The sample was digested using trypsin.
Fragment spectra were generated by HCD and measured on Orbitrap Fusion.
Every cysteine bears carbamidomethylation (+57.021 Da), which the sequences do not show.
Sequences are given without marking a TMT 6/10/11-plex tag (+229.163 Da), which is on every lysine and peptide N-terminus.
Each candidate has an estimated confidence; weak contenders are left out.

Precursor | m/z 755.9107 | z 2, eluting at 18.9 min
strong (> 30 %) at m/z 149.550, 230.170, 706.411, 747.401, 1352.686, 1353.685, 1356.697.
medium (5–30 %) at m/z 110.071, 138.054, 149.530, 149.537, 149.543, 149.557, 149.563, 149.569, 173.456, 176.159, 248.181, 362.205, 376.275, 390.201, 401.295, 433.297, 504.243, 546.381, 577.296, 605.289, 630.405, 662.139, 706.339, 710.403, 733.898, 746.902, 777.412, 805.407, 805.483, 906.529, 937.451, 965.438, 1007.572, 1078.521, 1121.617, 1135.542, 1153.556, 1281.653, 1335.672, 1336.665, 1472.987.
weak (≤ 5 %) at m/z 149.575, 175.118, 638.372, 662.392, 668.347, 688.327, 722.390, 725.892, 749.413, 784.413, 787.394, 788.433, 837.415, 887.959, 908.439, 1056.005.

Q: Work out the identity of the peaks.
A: 376.275 [y_1 +K]; 433.297 [y_2 +G]; 546.381 [y_3 +L]; 706.411 [y_4 +C]; 805.483 [y_5 +V]; 906.529 [y_6 +T]; 1007.572 [y_7 +T]; 1121.617 [y_8 +N]; 390.201 [b_1 +C]; 504.243 [b_2 +N]; 605.289 [b_3 +T]; 706.339 [b_4 +T]; 805.407 [b_5 +V]; 965.438 [b_6 +C]; 1078.521 [b_7 +L]; 1135.542 [b_8 +G]; 688.327 [b_4-18]; 787.394 [b_5-18]; 362.205 [a_1]; 577.296 [a_3]; 777.412 [a_5]; 746.902 [parent-18^2+]; 747.401 [parent-17^2+]; 230.170 [whole tag]

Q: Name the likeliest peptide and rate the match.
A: CNTTVCLGK - 0.99

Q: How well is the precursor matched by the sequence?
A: Calc. m/z 755.9097, error +1.3 ppm.

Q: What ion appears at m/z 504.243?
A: The signal at m/z 504.243 corresponds to b_2, namely the first 2 residues (CN), charge 1+.

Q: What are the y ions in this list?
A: y1, y2, y3, y4, y5, y6, y7 and y8.

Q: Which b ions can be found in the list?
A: b1, b2, b3, b4, b5, b6, b7 and b8.